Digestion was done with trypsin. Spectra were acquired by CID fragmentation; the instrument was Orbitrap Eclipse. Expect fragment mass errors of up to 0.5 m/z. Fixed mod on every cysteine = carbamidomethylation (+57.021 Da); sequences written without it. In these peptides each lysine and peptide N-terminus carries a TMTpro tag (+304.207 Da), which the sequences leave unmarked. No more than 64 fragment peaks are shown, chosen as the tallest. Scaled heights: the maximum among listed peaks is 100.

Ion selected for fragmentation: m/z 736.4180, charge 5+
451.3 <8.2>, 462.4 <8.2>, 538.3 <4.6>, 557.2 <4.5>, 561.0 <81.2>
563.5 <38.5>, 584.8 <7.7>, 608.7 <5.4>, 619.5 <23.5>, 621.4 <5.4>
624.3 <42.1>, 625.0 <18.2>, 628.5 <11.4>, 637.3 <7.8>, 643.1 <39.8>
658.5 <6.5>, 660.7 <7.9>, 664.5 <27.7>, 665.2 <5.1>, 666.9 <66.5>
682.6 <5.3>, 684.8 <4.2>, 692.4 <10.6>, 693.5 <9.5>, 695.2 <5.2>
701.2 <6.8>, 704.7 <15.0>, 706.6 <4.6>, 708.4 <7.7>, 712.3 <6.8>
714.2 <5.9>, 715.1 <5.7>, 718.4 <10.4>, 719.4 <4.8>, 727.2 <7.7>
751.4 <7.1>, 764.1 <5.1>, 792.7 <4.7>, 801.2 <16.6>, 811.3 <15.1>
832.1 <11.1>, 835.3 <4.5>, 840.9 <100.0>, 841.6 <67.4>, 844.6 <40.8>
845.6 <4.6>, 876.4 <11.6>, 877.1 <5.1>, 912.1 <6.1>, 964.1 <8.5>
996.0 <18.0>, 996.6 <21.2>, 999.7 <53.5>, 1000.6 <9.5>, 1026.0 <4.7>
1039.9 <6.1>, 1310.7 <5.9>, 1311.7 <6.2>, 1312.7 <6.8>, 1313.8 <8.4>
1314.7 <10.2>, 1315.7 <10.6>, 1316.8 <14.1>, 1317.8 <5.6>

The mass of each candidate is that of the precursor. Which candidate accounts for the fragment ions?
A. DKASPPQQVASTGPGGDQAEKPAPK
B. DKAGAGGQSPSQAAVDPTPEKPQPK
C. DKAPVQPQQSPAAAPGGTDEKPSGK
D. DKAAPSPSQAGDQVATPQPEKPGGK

DKAPVQPQQSPAAAPGGTDEKPSGK, labeled C. Matched b and y ions: 4 for A, 4 for B, 22 for C and 4 for D.

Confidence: 99%
Assignments:
ion	m/z
y1	451.3
b3++	462.4
b6++	624.3
y4	692.4
y9++	764.1
b9++	801.2
y19+++	811.3
y11++	840.9
b10++	844.6
y12++	876.4
y13++	912.1
b13++	964.1
y15++	996.0
b14++	999.7
a7	1316.8